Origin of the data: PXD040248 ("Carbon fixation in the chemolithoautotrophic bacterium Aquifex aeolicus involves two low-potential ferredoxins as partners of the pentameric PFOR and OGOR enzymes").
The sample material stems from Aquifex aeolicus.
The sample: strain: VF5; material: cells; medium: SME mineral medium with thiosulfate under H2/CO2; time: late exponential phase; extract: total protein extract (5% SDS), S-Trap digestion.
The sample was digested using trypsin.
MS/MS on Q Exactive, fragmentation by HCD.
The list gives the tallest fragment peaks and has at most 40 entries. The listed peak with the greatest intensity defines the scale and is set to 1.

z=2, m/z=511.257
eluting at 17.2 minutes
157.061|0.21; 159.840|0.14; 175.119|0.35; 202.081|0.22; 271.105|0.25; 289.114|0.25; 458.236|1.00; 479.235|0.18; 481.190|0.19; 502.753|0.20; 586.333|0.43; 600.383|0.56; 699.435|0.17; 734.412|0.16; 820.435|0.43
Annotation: 175.119 is y1, 458.236 is y4, 586.333 is y5, 820.435 is y7, 202.081 is b2, 289.114 is b3, 271.105 is b3-H2O
Sequences that fit:
* SNSFKPADR | secure
Modifications: none | Formula: C43H68N14O15 | Calculated mass: 1020.4989 Da | Bond coverage: 5 of 8 | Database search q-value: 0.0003 | From protein: DMSO reductase chain A (dmsA, O67280) | Organism: Aquifex aeolicus | Measured neutral mass: 1020.499 Da | Residues whose order the peaks leave open: S1-N2, P6-D8